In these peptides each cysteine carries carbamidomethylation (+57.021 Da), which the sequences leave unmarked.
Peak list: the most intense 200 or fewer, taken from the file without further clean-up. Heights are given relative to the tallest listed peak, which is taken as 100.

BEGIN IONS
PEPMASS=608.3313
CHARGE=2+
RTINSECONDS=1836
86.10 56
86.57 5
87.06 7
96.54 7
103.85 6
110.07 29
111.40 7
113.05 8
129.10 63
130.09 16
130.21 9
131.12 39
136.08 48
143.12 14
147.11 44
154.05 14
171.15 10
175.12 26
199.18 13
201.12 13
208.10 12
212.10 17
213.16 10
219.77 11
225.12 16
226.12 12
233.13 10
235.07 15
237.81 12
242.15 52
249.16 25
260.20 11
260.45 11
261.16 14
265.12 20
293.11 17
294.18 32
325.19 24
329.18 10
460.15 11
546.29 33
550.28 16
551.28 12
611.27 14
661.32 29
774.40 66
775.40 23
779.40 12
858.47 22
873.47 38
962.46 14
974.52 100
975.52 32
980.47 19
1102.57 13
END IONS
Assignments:
147.11,y1 +K
546.29,y5
661.32,y6 +D
774.40,y7 +L
873.47,y8 +V
974.52,y9 +T
1102.57,y10 +Q
242.15,b2 +LQ
129.10,y1-H2O
130.09,y1-NH3
225.12,b2-NH3
325.19,b3-H2O
201.12,internal TV
213.16,internal VL
86.10,immonium L/I
87.06,immonium N
775.40,y7 M+1
975.52,y9 M+1
Possible peptides: {"LQTVLDGENVK": "99%"}
PTMs: none
Monoisotopic mass: 1214.6507 Da
Intensity explained: 52%
Bonds covered: 7 of 10
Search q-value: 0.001
Observed mass: 1214.648 Da
Order not fixed by the main ion series: G7-V10

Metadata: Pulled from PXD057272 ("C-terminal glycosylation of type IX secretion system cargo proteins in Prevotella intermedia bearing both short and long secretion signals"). Organism(s): Prevotella intermedia ATCC 25611 = DSM 20706. Sample conditions: strain: ATCC 25611; medium: brain-heart infusion and tryptic soy broth with hemin, vitamin K and cysteine; time: 24 h growth. The digesting enzyme was trypsin. These spectra were measured on Orbitrap Fusion Lumos.